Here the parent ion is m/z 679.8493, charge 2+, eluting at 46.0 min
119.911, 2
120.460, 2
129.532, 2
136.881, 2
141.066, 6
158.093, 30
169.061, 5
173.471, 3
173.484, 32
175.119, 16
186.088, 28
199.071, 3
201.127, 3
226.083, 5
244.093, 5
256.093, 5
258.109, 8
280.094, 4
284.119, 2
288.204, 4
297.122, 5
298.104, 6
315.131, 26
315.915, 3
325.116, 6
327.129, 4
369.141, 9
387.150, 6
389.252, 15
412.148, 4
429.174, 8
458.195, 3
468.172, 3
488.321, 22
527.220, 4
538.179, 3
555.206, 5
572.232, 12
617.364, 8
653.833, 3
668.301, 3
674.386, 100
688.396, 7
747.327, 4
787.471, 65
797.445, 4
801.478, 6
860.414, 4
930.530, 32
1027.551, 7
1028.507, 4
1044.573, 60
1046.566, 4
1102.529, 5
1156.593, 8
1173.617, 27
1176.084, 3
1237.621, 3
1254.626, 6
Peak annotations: 288.204 -> y2 +VR(+14.02); 389.252 -> y3 +T; 488.321 -> y4 +V; 617.364 -> y5 +E; 674.386 -> y6 +G; 787.471 -> y7 +L; 930.530 -> y8 +E(+14.02); 1044.573 -> y9 +N; 1173.617 -> y10 +E; 186.088 -> b2 +NA; 315.131 -> b3 +E; 429.174 -> b4 +N; 572.232 -> b5 +E(+14.02); 1027.551 -> y9-NH3; 1156.593 -> y10-NH3; 169.061 -> b2-NH3; 297.122 -> b3-H2O; 298.104 -> b3-NH3; 412.148 -> b4-NH3; 555.206 -> b5-NH3; 158.093 -> a2; 226.083 -> internal-EN-H2O; 244.093 -> internal-EN; 258.109 -> internal-NE(+14.02); 369.141 -> internal-ENE(+14.02)-H2O; 387.150 -> internal-ENE(+14.02)
Best match: NAENE(+14.02)LGEVTVR(+14.02) - 75%; NAENE(+14.02)LGE(+14.02)VTVR - 15%
The doubt is over which residue is modified.
From protein: Paramyosin (MEDL_24660, A0A8S3RM96)

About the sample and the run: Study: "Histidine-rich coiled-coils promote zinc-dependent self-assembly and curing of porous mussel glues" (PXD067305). The sample was taken from Mytilus edulis. Proteins were cut into peptides with trypsin. Mass spectrometer: Orbitrap Fusion.